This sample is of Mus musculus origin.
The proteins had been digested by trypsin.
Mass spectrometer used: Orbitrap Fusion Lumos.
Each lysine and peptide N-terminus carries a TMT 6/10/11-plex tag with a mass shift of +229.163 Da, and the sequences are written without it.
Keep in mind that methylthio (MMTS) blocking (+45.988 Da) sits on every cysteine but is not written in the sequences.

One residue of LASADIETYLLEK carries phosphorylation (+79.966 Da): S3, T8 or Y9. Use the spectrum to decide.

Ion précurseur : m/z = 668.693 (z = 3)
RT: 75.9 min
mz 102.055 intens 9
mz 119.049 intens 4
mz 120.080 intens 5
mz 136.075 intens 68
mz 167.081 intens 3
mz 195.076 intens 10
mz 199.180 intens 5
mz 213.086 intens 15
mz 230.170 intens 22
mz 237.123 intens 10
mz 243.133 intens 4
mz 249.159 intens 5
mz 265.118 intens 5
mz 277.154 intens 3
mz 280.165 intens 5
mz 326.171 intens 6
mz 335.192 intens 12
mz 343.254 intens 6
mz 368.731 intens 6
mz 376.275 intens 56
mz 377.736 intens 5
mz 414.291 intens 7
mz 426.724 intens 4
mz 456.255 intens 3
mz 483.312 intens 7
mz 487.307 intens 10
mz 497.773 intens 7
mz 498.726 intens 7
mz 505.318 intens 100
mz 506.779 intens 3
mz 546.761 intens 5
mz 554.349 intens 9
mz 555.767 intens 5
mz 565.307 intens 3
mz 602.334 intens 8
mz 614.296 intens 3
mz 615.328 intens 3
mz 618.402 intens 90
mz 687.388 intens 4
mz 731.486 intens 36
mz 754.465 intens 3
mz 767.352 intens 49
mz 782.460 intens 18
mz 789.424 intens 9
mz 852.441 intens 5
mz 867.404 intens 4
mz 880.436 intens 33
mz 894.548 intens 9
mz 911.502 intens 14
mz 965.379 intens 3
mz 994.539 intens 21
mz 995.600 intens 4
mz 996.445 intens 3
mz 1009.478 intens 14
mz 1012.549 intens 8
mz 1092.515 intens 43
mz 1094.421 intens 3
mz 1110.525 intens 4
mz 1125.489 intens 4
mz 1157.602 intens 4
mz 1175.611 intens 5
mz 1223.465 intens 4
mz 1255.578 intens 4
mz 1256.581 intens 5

Position of the modification: S3. Written out: LAS[+79.9663]ADIETYLLEK. ion(s): b5 at 767.352, b6 at 880.436 and b7 at 1009.478 | fits: S3 | does not fit: T8. The assignment to S3 agrees with b5 at 767.352, b6 at 880.436 and b7 at 1009.478, while the assignment to Y9 does not.

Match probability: 99%
Fragment assignments:
mz,ion
102.055,Imm-E
136.075,Imm-Y
230.170,cleaved tag
237.123,internal TY-CO
243.133,internal IE
249.159,internal YL-CO
265.118,internal TY
277.154,internal YL
343.254,b1
376.275,y1
414.291,b2
483.312,b3-H3PO4
487.307,y2-H2O
505.318,y2
554.349,b4-H3PO4
618.402,y3
731.486,y4
767.352,b5
782.460,b6-H3PO4
852.441,a6
880.436,b6
894.548,y5
911.502,b7-H3PO4
995.600,y6
1009.478,b7
1012.549,b8-H3PO4
1092.515,b8-H2O
1110.525,b8
1175.611,b9-H3PO4
1255.578,b9-H2O
1256.581,b9-H2O iso1